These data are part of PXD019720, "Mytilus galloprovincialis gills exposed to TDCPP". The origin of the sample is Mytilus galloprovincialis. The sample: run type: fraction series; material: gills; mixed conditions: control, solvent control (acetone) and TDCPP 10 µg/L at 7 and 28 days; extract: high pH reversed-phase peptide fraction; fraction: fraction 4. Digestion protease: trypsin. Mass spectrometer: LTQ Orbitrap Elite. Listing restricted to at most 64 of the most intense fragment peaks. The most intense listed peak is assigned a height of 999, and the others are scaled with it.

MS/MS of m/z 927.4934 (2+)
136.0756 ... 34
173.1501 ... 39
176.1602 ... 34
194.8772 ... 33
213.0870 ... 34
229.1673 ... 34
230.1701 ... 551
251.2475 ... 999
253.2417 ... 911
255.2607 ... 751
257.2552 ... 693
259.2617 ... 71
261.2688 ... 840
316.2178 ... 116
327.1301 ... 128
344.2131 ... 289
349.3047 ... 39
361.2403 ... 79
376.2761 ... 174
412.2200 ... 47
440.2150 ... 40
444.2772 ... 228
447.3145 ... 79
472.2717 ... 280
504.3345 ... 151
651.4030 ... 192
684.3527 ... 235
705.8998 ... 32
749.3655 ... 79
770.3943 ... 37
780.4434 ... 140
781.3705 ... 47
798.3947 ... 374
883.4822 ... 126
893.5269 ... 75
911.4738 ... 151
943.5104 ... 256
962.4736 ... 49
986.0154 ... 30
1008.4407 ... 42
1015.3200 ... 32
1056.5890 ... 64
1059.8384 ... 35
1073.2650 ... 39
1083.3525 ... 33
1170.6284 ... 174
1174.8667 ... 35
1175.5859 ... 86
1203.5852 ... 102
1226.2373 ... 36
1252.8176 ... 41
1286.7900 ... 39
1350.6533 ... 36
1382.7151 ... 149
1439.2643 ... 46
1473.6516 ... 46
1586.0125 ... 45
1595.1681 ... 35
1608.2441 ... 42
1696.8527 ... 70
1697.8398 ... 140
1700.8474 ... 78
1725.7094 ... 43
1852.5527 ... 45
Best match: [TMT6plex]-NQPDNIYEFGAK[TMT6plex] [confident]
Modifications: a TMT 6/10/11-plex tag on the N-terminus and a TMT 6/10/11-plex tag on K12
Chemical formula: C78[13C]8H130N18[15N]2O25
Precursor mass error: -0.1 ppm
Organism: Mytilus galloprovincialis
Residues the ladder does not order: P3-D4
Peak labels: 136.0756 (immonium Y); 230.1701 (intact tag); 316.2178 (a1); 327.1301 (int(PDN)); 344.2131 (b1); 376.2761 (y1); 440.2150 (int(PDNI)); 444.2772 (a2); 447.3145 (y2); 472.2717 (b2); 504.3345 (y3); 651.4030 (y4); 684.3527 (b4); 770.3943 (a5); 780.4434 (y5); 781.3705 (b5-NH3); 798.3947 (b5); 883.4822 (a6); 911.4738 (b6); 943.5104 (y6); 1056.5890 (y7); 1170.6284 (y8); 1175.5859 (a8); 1203.5852 (b8); 1350.6533 (b9); 1382.7151 (y10)